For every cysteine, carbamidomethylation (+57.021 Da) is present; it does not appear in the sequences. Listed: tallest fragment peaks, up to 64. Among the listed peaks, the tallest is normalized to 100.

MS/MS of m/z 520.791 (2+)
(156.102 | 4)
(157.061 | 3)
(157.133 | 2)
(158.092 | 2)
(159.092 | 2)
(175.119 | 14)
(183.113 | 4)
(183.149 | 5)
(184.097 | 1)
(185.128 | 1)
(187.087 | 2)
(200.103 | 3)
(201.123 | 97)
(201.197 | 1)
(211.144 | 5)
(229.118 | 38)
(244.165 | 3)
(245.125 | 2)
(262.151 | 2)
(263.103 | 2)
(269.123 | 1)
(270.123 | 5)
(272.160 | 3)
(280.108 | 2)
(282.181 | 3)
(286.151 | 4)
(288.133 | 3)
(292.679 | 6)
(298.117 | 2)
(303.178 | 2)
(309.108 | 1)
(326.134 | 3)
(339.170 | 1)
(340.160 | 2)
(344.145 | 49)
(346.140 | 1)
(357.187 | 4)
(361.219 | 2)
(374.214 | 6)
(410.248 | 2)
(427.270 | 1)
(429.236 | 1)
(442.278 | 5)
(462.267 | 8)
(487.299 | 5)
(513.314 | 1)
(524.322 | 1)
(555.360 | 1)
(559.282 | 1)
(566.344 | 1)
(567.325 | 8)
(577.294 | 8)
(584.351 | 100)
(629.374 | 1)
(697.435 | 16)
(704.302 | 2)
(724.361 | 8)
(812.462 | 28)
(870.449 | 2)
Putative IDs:
  DIDIPLAQR (99%)
PTMs: none; Molecular formula: C45H77N13O15; Calculated mass: 1039.5662 Da; Intensity explained: 81%; Bonds covered: 7 of 8; Protein match: Aldehyde dehydrogenase family protein (SPO3368, Q5LN44); Taxon: Ruegeria pomeroyi; Measured neutral mass: 1039.567 Da; Order taken from the database: D1-I2
Marked peaks:
mz,ion
157.133,int LA-CO
158.092,y1-NH3
175.119,y1
183.149,int IP-CO
185.128,int LA
200.103,int AQ
201.123,a2
211.144,int IP
229.118,b2
282.181,int PLA
286.151,y2-NH3
292.679,y5²⁺
303.178,y2
326.134,b3-H2O
344.145,b3
357.187,y3-NH3
374.214,y3
487.299,y4
567.325,y5-NH3
584.351,y5
697.435,y6
812.462,y7
Likely also present: EWFDTVSR [z=2] - y2 262.151, y3 361.219, y4 462.267, y5 577.294, y6 724.361

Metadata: Organisms in this study: Alteromonas macleodii and Ruegeria pomeroyi DSS-3. Experimental condition: strain: DSS-3; material: cells; medium: glucose + acetate. Protease for the digest: trypsin. Measured on Orbitrap Fusion.